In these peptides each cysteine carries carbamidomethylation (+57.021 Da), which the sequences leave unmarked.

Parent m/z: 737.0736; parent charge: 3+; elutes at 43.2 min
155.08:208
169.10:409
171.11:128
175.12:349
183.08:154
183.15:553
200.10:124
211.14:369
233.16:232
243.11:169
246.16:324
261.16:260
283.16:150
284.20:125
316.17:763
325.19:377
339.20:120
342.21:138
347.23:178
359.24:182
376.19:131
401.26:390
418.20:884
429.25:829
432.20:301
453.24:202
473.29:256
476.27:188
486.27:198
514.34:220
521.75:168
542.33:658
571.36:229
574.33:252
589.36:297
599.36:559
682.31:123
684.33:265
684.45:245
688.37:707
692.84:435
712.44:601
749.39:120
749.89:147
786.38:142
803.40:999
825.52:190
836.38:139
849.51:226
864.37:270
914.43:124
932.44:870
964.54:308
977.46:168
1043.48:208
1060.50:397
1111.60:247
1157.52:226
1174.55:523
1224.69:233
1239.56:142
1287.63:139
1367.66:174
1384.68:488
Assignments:
175.12	y_1+
246.16	y_2+
359.24	y_3+
473.29	y_4+
574.33	y_5+
688.37	y_6+
803.40	y_7+
932.44	y_8+
1060.50	y_9+
1174.55	y_10+
1287.63	y_11+
1384.68	y_12+
692.84	y_12++
749.39	y_13++
171.11	b_2+
284.20	b_3+
599.36	b_6+
712.44	b_7+
825.52	b_8+
342.21	y_3-NH3+
786.38	y_7-NH3+
914.43	y_8-H2O+
1043.48	y_9-NH3+
521.75	y_9-H2O++
1157.52	y_10-NH3+
1367.66	y_12-NH3+
684.33	y_12-NH3++
571.36	a_6+
684.45	a_7+
169.10	internal-PA
183.15	internal-LP-CO
211.14	internal-LP
233.16	internal-FL-CO
243.11	internal-NQ
261.16	internal-FL
316.17	internal-PAF
325.19	internal-PLN
339.20	internal-GLPA
429.25	internal-LPAF
453.24	internal-PLNQ
542.33	internal-PAFLL
749.89	y_13++ 13C
Candidate peptides:
- LGLPAFLLPLNQEDNTNLAR, secure
Intensity explained: 74%
Backbone bonds with an ion: 16 of 19
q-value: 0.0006
Source protein: Protein arginine N-methyltransferase 5 (PRMT5, O14744)
Organism: Homo sapiens

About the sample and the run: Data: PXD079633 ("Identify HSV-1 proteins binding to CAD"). The biological material was derived from Homo sapiens. Sample details: strain: HEK293T; material: cell lysate; genotype: overexpression of Flag-tagged CAD; treatment: HSV-1 infection. Digested with trypsin. These are HCD spectra acquired on Q Exactive.